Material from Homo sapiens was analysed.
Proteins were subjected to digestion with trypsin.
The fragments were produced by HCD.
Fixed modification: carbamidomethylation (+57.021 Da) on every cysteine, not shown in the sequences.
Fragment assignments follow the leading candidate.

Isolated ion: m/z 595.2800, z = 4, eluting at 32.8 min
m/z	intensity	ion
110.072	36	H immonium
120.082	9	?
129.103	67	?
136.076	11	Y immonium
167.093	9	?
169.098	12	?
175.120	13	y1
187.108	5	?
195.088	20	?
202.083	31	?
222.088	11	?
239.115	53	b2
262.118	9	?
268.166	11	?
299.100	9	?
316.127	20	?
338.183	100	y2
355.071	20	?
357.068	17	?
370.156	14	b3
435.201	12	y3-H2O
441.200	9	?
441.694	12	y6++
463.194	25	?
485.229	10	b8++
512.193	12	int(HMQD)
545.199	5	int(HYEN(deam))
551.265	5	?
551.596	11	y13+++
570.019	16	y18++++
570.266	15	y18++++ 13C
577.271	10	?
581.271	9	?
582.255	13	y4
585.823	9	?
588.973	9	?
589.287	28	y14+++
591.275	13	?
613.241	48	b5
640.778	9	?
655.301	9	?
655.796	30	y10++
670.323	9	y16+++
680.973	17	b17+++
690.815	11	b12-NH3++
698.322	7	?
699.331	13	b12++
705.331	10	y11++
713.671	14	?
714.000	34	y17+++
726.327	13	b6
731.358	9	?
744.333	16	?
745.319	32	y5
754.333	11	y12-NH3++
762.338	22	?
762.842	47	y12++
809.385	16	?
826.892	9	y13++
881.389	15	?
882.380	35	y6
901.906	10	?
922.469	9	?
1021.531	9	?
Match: THMQDLKDVTNNVHYEN(deam)YR
Est. probability: 98%
Molecular formula: C101H152N30O35S; Explained intensity: 58%; Cleavages seen: 14 of 18; Species: Homo sapiens; Residues whose order the peaks leave open: Q4-D5, T10-N12, E16-N17